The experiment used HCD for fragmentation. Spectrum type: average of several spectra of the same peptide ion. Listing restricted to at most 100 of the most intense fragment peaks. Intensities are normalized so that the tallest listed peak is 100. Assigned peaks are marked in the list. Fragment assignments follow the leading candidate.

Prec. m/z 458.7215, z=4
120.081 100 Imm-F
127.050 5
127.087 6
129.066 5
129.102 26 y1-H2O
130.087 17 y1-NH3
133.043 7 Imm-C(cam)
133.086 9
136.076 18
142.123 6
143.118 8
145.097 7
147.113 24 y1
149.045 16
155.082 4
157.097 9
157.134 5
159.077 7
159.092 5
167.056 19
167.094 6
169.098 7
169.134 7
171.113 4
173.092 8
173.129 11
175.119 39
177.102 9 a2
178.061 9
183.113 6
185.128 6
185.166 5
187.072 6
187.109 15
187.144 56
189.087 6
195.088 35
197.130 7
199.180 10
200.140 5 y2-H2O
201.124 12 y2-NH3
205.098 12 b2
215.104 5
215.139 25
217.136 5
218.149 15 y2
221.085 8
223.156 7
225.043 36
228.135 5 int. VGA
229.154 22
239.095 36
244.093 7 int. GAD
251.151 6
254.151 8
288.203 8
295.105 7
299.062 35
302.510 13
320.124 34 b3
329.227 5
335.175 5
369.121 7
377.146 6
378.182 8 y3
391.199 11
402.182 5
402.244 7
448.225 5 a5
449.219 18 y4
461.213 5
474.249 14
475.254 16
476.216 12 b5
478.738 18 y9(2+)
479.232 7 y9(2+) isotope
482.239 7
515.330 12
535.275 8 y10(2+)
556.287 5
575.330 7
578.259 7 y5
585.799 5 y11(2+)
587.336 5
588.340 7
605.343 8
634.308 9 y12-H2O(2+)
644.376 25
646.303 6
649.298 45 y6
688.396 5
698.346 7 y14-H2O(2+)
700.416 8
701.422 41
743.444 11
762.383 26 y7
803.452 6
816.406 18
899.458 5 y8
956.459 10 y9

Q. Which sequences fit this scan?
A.
1) FGDVGADTLGHIAEAC(cam)AK (0.99)

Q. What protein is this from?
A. Phosphopentomutase (deoB, P0A6K6), residues 23 to 40.

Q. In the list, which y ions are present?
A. y1, y2, y3, y4, y5, y6, y7, y8, y9, y10 and y11.